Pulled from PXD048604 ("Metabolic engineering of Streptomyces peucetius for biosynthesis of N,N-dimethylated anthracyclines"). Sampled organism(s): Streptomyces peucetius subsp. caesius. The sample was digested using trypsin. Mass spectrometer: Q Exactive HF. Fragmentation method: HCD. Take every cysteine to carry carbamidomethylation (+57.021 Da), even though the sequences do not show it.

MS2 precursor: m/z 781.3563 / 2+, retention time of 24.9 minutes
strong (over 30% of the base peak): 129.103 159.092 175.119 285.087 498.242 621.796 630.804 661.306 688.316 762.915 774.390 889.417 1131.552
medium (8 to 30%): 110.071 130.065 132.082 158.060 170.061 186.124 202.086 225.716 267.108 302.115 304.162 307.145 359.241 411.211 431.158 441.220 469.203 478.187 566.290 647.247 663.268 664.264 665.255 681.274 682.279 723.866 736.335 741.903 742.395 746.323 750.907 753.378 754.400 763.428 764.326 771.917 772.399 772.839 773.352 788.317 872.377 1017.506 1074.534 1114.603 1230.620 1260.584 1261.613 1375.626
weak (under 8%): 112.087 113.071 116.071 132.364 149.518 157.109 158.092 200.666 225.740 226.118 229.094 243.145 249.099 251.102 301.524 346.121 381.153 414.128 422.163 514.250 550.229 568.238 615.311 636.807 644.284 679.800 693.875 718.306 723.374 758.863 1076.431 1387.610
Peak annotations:
y1 +R: 175.119
y2 +E: 304.162
y3 +H: 441.220
y4 +G: 498.242
y5 +Y: 661.306
y6 +I: 774.390
y7 +D: 889.417
y8 +K: 1017.506
y9 +G: 1074.534
y10 +G: 1131.552
y11 2+ +E: 630.804
y12 +D: 1375.626
y12 2+: 688.316
b2 +WD: 302.115
b3 +E: 431.158
b7: 788.317
y1-H2O: 157.109
y1-NH3: 158.092
y5-NH3: 644.284
y11-H2O 2+: 621.796
y12-NH3 2+: 679.800
precursor-NH3 2+: 772.839
GK internal: 186.124
GGK internal: 243.145
HE-H2O internal: 249.099
HE internal: 267.108
immonium H: 110.071
immonium R-NH3: 112.087
immonium W: 159.092
Likeliest peptide: WDEGGKDIYGHER (prob. 0.99)
PTMs: none; Elemental formula: C68H96N20O23; Mass error: +1.5 ppm; Matched intensity: 52%; Backbone bonds with an ion: 12 of 12; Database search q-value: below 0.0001; Species: Streptomyces peucetius; Residues the ladder does not order: none